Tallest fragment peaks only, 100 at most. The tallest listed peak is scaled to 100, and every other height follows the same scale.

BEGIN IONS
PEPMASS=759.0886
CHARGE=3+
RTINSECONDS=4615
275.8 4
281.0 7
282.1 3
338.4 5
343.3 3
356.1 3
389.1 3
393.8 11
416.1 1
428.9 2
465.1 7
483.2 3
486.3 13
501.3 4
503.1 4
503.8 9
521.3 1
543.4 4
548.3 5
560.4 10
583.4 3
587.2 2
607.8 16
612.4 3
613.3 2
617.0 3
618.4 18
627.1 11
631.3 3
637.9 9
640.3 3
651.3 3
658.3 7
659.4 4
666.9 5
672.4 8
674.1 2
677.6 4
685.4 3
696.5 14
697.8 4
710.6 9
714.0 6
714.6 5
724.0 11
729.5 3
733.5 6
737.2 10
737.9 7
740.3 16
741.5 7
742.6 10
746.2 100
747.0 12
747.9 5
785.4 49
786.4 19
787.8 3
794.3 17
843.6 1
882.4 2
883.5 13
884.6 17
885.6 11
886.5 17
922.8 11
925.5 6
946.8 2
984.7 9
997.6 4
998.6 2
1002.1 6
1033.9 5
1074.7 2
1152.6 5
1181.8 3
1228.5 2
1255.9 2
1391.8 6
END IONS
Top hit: ARIDEGIQPNAILVPQQGVTR [firm]
Formula: C98H167N31O31
Mass error: -0.2 ppm
Share of listed intensity explained: 44%
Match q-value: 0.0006
Stretches of unproven order: A1-Q8, P9-N10, G18-R21
Peak annotations: 560.4 y(5)+, 785.4 y(7)+, 884.6 y(8)+, 997.6 y(9)+, 1181.8 y(11)+, 883.5 b(8)+, 583.4 b(11)++, 1391.8 b(13)+, 696.5 b(13)++, 746.2 b(14)++, 794.3 b(15)++, 922.8 b(17)++, 543.4 y(5)-NH3+, 786.4 y(7)+ isotope, 885.6 y(8)+ isotope, 998.6 y(9)+ isotope

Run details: Protease for the digest: trypsin. Fragment ions were generated by CID. Expect fragment mass errors of up to 0.5 m/z.